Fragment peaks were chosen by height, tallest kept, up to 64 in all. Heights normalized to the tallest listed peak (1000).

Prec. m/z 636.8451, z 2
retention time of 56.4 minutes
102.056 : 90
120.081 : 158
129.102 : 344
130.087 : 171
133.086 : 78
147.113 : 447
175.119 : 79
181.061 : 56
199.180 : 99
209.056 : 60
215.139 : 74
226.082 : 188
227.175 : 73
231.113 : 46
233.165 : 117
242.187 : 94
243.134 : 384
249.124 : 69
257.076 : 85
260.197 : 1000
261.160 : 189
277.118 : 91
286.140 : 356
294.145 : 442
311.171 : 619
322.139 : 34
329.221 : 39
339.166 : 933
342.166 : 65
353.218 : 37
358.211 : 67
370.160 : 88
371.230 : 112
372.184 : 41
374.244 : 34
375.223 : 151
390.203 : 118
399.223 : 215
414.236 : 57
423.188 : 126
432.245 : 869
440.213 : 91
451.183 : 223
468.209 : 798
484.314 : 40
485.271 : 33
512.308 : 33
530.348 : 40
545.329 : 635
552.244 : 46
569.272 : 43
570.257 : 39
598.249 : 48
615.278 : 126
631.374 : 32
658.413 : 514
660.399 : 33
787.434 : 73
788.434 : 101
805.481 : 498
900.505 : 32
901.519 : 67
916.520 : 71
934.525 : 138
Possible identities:
#1 [-17.0265]-QNLEFLIGDLK [99%]
PTMs: cyclisation to pyroglutamate on the N-terminus
Chemical formula: C59H93N13O18
Intensity explained: 84%
Protein match: Large ribosomal subunit protein uL1 (rplA, A0A177NTW7)
Location: 187-197
Labelled peaks: y(2) = 260.197 | b(3) = 339.166 | y(4) = 432.245 | b(4) = 468.209 | y(5) = 545.329 | a(3) = 311.171 | y(6) = 658.413 | y(7) = 805.481 | y(1) = 147.113 | int LE = 243.134 | int IGD = 286.140 | y(1)-H2O = 129.102 | b(4)-NH3 = 451.183 | int LIGD = 399.223 | int FL = 261.160 | b(2) = 226.082 | y(1)-NH3 = 130.087 | Imm-F = 120.081 | y(3) = 375.223 | y(8) = 934.525 | b(5) = 615.278 | int LEF = 390.203 | int FL-CO = 233.165 | int LI-CO = 199.180 | y(2)-H2O = 242.187 | int EF = 277.118 | a(4) = 440.213 | Imm-E = 102.056 | int LE-CO = 215.139 | int LI = 227.175 | y(8)-H2O = 916.520 | int EF-CO = 249.124 | b(2)-NH3 = 209.056 | y(4)-H2O = 414.236 | b(5)-NH3 = 598.249 | b(3)-NH3 = 322.139 | int FLI = 374.244

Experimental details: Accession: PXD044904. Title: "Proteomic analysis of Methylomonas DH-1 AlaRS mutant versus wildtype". Origin (species): Methylomonas sp. Experimental condition: strain: DH-1; material: cells; medium: nitrate mineral salts medium with 20% methane. Proteolysis: trypsin. The spectra come from Q Exactive Plus, and fragmentation was by HCD.